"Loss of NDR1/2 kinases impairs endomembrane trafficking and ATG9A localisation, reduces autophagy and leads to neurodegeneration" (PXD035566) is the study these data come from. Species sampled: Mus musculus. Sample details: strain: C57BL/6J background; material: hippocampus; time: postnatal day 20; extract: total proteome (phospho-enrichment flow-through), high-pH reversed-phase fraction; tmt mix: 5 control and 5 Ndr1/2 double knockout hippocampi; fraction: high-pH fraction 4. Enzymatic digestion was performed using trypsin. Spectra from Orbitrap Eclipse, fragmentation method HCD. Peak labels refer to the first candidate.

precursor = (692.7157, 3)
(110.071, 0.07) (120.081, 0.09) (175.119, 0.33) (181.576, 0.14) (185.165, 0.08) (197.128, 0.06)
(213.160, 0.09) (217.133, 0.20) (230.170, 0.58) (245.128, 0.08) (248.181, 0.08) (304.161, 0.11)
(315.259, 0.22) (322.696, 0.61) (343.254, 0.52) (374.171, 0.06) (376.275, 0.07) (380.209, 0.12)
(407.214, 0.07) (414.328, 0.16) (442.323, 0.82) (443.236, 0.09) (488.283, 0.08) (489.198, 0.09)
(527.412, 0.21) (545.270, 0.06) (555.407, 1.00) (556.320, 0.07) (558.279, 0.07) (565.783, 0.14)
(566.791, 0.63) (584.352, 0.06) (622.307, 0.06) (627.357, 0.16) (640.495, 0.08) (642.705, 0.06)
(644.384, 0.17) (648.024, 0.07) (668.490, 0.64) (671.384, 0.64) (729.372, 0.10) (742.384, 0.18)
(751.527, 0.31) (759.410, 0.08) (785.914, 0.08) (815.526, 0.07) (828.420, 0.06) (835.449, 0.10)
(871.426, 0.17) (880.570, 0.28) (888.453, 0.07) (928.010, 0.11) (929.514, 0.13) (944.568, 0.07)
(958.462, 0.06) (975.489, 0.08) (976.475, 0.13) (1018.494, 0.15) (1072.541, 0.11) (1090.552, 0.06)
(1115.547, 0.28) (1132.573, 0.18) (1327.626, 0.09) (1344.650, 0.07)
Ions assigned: 175.12 is y1, 304.16 is y2, 644.38 is y5, 322.70 is y5 2+, 759.41 is y6, 380.21 is y6 2+, 888.45 is y7, 1132.57 is y9, 566.79 is y9 2+, 343.25 is b1, 442.32 is b2, 555.41 is b3, 668.49 is b4, 815.53 is b5, 944.57 is b6, 443.24 is y3-NH3, 556.32 is y4-NH3, 627.36 is y5-NH3, 742.38 is y6-NH3, 871.43 is y7-NH3, 1018.49 is y8-NH3, 1115.55 is y9-NH3, 558.28 is y9-NH3 2+, 622.31 is y10-H2O 2+, 1344.65 is y11-CH4SO, 751.53 is b5-CH4SO, 880.57 is b6-CH4SO, 315.26 is a1, 414.33 is a2, 527.41 is a3, 640.50 is a4, 671.38 is precursor-CH4SO 3+, 185.17 is VI-CO internal, 213.16 is VI internal, 217.13 is PF-CO internal, 245.13 is PF internal, 374.17 is EPF internal, 489.20 is PFED internal, 120.08 is F immonium, 230.17 is cleaved tag
Best hit: [+229.1629]-LVILM[+15.9949]EPFEDALRER
Assignment confidence: 99%
Modifications: a TMT 6/10/11-plex tag on the N-terminus and oxidation on M5
Formula: C90[13C]4H155N22[15N]O27S
Theoretical neutral mass: 2075.1288 Da
Backbone bonds with an ion: 11 of 14
Protein: Long-chain-fatty-acid--CoA ligase 6 (Acsl6, Q91WC3)
Taxon: Mus musculus
Observed mass: 2075.125 Da
Stretches of unproven order: P7-F8, A11-R13